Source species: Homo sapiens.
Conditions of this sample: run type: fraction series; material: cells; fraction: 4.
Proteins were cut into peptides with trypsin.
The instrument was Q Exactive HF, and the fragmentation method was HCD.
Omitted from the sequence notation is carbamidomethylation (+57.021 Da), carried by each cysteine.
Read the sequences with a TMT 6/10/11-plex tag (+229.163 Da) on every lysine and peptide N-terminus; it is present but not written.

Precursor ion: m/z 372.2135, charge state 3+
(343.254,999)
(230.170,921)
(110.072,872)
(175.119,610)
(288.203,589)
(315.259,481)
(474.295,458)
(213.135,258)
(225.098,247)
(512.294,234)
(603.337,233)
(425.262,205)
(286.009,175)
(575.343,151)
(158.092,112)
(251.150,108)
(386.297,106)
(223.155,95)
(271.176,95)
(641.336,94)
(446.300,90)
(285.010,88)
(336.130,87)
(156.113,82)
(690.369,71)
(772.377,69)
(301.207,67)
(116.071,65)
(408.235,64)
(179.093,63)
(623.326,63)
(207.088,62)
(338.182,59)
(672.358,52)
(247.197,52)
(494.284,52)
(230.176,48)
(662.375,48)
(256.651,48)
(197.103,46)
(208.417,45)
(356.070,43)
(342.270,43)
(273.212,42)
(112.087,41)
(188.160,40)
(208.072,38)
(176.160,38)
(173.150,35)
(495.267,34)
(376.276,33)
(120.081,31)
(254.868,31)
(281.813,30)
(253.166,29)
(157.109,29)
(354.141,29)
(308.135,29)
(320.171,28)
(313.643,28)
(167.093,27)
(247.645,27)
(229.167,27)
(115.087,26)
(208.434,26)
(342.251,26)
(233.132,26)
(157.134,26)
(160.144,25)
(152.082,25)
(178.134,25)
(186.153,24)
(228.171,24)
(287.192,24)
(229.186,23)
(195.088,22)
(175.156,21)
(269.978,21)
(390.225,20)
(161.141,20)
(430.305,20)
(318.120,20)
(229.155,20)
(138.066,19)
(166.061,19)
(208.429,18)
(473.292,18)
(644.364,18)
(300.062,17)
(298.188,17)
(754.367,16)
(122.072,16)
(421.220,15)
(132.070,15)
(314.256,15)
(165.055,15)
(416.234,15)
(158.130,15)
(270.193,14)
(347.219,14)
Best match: IMESHLR
P(correct): 99%
Also possible: none found
Modifications: only the fixed ones
Formula: C45[13C]4H84N13[15N]O13S
Calculated monoisotopic mass: 1113.6168 Da
Precursor mass error: +1.7 ppm
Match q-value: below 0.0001
Protein's organism: Homo sapiens
Fragment assignments: 110.072 [imm(H)], 112.087 [imm(R-NH3)], 157.109 [y1-H2O], 158.092 [y1-NH3], 175.119 [y1], 197.103 [int. SH-CO], 207.088 [int. SH-H2O], 213.135 [y3++], 223.155 [int. HL-CO], 225.098 [int. SH], 230.170 [cleaved tag], 247.645 [y4-H2O++], 251.150 [int. HL], 256.651 [y4++], 270.193 [y2-H2O], 271.176 [y2-NH3], 288.203 [y2], 315.259 [a1], 320.171 [int. SHL-H2O], 336.130 [int. ESH-H2O], 338.182 [int. SHL], 343.254 [b1], 354.141 [int. ESH], 408.235 [y3-NH3], 425.262 [y3], 446.300 [a2], 474.295 [b2], 494.284 [y4-H2O], 495.267 [y4-NH3], 512.294 [y4], 575.343 [a3], 603.337 [b3], 623.326 [y5-H2O], 641.336 [y5], 662.375 [a4], 672.358 [b4-H2O], 690.369 [b4], 754.367 [y6-H2O], 772.377 [y6]